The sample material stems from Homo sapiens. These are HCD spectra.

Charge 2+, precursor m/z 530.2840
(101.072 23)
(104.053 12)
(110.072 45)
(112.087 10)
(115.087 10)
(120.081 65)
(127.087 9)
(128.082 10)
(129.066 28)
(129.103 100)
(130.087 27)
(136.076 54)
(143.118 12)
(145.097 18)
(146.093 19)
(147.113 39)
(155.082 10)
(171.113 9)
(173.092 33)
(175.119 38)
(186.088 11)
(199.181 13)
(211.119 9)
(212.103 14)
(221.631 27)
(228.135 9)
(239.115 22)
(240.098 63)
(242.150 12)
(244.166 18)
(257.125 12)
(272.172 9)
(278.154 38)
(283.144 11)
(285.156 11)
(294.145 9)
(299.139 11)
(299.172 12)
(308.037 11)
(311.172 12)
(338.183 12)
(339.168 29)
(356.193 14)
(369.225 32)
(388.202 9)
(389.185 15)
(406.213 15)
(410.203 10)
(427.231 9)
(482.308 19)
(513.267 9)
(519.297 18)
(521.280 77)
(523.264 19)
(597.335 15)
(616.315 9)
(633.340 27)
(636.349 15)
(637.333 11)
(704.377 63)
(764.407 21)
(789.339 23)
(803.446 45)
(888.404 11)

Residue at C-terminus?
Residue: lysine (K).

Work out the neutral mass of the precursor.
Neutral mass: 1058.553 Da; formula: (m/z − 1.00728) × 2.

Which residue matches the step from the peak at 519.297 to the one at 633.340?
Gap of 114.043 observed, consistent with residue mass 114.043 for asparagine (N).

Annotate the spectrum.
147.113: y1 | 278.154: y2 | 406.213: y3 | 519.297: y4 | 633.340: y5 | 704.377: y6 | 803.446: y7 | 257.125: b2 | 356.193: b3 | 427.231: b4 | 129.103: y1-H2O | 130.087: y1-NH3 | 388.202: y3-H2O | 389.185: y3-NH3 | 616.315: y5-NH3 | 239.115: b2-H2O | 240.098: b2-NH3 | 338.183: b3-H2O | 339.168: b3-NH3 | 410.203: b4-NH3 | 523.264: b5-H2O | 636.349: b6-H2O | 637.333: b6-NH3 | 764.407: b7-H2O | 101.072: a1 | 521.280: p-H2O²⁺ | 143.118: int. VA-CO | 171.113: int. VA | 186.088: int. AN | 228.135: int. QV | 242.150: int. LQ | 285.156: int. VAN | 299.172: int. QVA | 104.053: imm M

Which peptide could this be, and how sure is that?
QQVANLQMK (99%)

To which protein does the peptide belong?
Cytoplasmic dynein 1 heavy chain 1 (DYNC1H1, Q14204), residues 1234 to 1242.

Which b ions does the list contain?
b2, b3 and b4.

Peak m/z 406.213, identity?
m/z 406.213 is labelled y3, which refers to the last 3 residues (QMK), charge 1+.